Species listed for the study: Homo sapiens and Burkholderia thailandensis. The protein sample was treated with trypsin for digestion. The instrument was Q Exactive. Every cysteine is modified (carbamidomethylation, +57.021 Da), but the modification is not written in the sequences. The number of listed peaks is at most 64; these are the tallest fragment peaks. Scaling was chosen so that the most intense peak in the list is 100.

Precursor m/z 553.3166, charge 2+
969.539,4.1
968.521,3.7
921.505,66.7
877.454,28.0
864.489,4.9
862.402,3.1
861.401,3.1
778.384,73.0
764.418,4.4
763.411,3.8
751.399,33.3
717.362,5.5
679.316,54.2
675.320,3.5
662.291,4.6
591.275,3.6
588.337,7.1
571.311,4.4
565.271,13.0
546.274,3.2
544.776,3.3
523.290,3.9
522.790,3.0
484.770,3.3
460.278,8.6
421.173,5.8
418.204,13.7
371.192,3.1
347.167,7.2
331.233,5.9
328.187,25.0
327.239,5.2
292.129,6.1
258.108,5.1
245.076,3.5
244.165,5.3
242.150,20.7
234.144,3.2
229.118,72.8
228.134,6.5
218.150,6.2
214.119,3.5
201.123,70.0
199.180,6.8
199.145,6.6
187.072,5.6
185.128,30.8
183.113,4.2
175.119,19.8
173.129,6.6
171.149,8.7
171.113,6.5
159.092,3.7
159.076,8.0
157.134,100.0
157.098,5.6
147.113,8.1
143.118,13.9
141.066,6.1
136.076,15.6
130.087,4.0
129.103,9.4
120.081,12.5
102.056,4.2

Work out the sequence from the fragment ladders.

The precursor ion at m/z 553.3166 carries charge 2+, so its neutral mass is 1104.619 Da.

Reading the y ions from the C-terminus, with water plus a proton (19.018) as the start:
y1 147.113: +128.095 = K
y2 218.150: +71.037 = A
y3 331.233: +113.083 = L/I
y4 460.278: +129.045 = E
y5 588.337: +128.059 = Q
y6 751.399: +163.062 = Y
y7 864.489: +113.090 = L/I
y8 921.505: +57.016 = G
MH+ minus the last y ion: 184.12 = a gap (could be A + L/I, in either order)

b ions: N-terminus first, starting mass one proton (1.007):
b2 185.128: +184.121 = a gap (could be A + L/I, in either order)
b3 242.150: +57.022 = G

That gives [184.121]GLYQELAK; these steps do not settle the rest. Mass does not tell L from I, so L stands for either.

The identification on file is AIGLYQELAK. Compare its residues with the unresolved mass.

184.121 = AI (calculated 184.121)
Whole peptide: calculated 1104.618 Da, measured 1104.619.

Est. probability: 99%
Matched peaks: Imm-E 102.056 | y1-H2O 129.103 | y1-NH3 130.087 | Imm-Y 136.076 | internal IG-CO 143.118 | y1 147.113 | a2 157.134 | internal IG 171.113 | b2 185.128 | y2-NH3 201.123 | y2 218.150 | b3 242.150 | internal QE 258.108 | internal YQ 292.129 | y3 331.233 | internal QEL 371.192 | internal YQE 421.173 | y4 460.278 | y5-NH3 571.311 | y5 588.337 | y6 751.399 | y7 864.489 | y8 921.505